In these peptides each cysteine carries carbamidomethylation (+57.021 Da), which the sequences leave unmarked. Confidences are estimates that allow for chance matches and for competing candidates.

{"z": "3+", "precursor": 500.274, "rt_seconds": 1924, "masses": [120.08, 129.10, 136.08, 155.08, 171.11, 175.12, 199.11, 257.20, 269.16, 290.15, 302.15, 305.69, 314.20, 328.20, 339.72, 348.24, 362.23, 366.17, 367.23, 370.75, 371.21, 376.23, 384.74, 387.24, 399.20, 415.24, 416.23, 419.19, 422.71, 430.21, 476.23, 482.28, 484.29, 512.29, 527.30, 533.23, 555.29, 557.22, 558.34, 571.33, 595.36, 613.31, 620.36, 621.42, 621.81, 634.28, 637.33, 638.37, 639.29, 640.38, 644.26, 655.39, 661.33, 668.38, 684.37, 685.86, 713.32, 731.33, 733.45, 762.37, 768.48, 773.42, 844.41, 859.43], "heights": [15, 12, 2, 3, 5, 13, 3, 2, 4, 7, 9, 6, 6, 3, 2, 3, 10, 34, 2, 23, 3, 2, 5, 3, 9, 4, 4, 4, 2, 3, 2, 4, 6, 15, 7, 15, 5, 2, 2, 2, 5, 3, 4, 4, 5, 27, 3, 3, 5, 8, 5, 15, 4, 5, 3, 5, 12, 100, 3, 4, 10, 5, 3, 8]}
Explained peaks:
175.12 y1 +R
290.15 y2 +D
419.19 y3 +E
533.23 y4 +N
634.28 y5 +T
731.33 y6 +P
366.17 y6++
844.41 y7 +L
422.71 y7++
621.81 y11++
685.86 y12++ +K
257.20 b2 +KK
129.10 b2++
655.39 b6
328.20 b6++
768.48 b7 +L
384.74 b7++
713.32 y6-H2O
638.37 b6-NH3
376.23 b7-NH3++
155.08 internal-PG
171.11 internal-PT-CO
199.11 internal-PT
302.15 internal-PGF
399.20 internal-PPGF
415.24 internal-PGFL
512.29 internal-PPGFL
557.22 internal-PTNED
120.08 imm(F)
Assignment: KKPPGFLPTNEDR
ID confidence: 99%
Molecular formula: C67H107N19O20 | Theoretical neutral mass: 1497.7940 Da | Protein match: Sodium/iodide cotransporter (SLC5A5, Q92911) | Location: 599-611 | Organism: Homo sapiens | Precursor neutral mass: 1497.800 Da | Residues the ladder does not order: P3-F6

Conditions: The sample is from Homo sapiens. Note that fragmentation was by HCD.